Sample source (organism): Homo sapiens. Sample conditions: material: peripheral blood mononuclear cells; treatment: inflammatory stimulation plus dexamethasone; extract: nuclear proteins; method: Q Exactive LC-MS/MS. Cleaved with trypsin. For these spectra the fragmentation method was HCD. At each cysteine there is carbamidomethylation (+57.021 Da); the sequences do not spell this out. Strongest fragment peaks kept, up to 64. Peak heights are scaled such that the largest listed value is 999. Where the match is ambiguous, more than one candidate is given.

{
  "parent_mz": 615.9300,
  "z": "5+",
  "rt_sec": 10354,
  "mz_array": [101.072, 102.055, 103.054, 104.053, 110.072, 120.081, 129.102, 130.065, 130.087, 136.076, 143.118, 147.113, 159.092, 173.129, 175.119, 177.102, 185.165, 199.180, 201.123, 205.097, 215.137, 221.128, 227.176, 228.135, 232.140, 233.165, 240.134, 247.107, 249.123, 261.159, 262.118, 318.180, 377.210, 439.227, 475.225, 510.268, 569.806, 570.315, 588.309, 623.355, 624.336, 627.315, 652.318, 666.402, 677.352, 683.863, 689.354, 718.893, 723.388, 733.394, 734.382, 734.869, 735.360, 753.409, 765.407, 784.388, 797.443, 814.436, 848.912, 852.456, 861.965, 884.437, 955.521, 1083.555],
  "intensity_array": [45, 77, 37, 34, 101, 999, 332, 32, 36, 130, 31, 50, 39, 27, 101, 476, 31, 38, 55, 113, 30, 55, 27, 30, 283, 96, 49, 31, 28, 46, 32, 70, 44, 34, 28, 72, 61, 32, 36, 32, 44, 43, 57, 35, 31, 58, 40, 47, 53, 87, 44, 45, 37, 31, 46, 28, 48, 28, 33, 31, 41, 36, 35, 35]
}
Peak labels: y1 +R = 175.119, y2 +G = 232.140, y6 = 753.409, y6^2+ = 377.210, y9^2+ +QKE = 569.806, y10^2+ +D = 627.315, y11^2+ +L = 683.863, y12^2+ +V = 733.394, y13^2+ +K = 797.443, y14^2+ +E = 861.965, y19^2+ = 1083.555, y20^3+ +K = 765.407, y21^3+ +F = 814.436, b2 +GF = 205.097, b3 +G = 262.118, a2 = 177.102, internal IL-CO = 199.180, internal IL = 227.176, internal FI-CO = 233.165, internal FI = 261.159, internal GFI = 318.180, imm Q = 101.072, imm E = 102.055, imm H = 110.072, imm F = 120.081
Candidates:
  GFGFILFKDAASVEKVLDQKEHRLDGR	90%
Formula: C139H219N39O40; Calculated monoisotopic mass: 3074.6302 Da; Matched intensity: 62%; Taxon: Homo sapiens; Precursor neutral mass: 3074.614 Da